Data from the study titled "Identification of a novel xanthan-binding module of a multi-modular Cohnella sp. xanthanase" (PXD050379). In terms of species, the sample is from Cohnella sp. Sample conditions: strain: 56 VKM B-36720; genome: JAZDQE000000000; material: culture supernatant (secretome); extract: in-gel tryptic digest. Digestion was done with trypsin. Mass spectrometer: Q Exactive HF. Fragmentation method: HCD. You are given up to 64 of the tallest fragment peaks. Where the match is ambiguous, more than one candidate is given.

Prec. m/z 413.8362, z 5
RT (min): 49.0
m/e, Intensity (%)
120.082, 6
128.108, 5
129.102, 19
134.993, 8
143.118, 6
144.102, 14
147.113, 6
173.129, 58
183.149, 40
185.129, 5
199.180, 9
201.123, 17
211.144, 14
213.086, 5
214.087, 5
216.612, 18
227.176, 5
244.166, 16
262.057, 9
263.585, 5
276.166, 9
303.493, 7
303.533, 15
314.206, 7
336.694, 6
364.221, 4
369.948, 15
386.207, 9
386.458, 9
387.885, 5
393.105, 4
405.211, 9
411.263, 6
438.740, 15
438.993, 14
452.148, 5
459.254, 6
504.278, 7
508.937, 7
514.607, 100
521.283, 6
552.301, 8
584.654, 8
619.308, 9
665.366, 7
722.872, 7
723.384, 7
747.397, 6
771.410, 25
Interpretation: SLLPLPDKFHGLKDVETR
Confidence in the match: 99%
Formula: C94H153N25O27 | Calculated mass: 2064.1368 Da | Share of listed intensity explained: 60% | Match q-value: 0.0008
Labelled peaks: y2+ (276.166) | y3+ (405.211) | y4+ (504.278) | y5+ (619.308) | y6+ (747.397) | y8++ (459.254) | y11++ (665.366) | y12++ (722.872) | y13++ (771.410) | y13+++ (514.607) | y14+++ (552.301) | y15+++ (584.654) | b2+ (201.123) | b3+ (314.206) | b4+ (411.263) | a2+ (173.129) | internal LP-CO (183.149) | internal LL-CO (199.180) | internal LP (211.144) | internal PD (213.086) | internal LL (227.176) | immonium F (120.082)